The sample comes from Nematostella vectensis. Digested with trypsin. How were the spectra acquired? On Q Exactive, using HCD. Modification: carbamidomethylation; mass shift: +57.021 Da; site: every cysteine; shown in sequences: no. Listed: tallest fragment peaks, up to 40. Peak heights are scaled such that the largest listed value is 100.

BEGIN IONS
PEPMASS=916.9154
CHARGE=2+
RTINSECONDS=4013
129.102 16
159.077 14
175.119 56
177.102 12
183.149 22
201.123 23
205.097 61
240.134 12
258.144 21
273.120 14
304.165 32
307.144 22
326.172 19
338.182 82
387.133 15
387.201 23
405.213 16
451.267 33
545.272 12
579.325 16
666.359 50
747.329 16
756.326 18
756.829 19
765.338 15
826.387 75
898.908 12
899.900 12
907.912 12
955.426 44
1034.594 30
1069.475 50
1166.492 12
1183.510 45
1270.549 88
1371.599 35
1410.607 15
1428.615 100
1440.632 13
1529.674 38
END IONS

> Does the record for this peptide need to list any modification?
The answer is no.

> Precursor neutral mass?
It is 1831.816 Da, since (m/z − 1.00728) × 2 gives that value.

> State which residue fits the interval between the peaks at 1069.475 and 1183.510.
Spacing 114.035 -> asparagine (N), residue mass 114.043.

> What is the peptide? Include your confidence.
FGVTGTSNNECSQIYR (firm)

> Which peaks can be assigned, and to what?
159.077 TG internal, 175.119 y1, 177.102 a2, 201.123 VT internal, 205.097 b2, 240.134 GVT-H2O internal, 258.144 GVT internal, 304.165 b3, 338.182 y2, 387.201 b4-H2O, 405.213 b4, 451.267 y3, 545.272 b6-H2O, 579.325 y4, 666.359 y5, 747.329 b8-NH3, 756.326 y13-H2O(2+), 756.829 y13-NH3(2+), 765.338 y13(2+), 826.387 y6, 907.912 parent-H2O(2+), 955.426 y7, 1069.475 y8, 1166.492 y9-NH3, 1183.510 y9, 1270.549 y10, 1371.599 y11, 1410.607 y12-H2O, 1428.615 y12, 1529.674 y13

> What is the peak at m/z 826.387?
The peak at m/z 826.387 comes from y6, that is, the last 6 residues (CSQIYR), charge 1+.

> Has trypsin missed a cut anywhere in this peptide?
No missed sites.

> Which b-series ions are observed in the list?
b2, b3 and b4.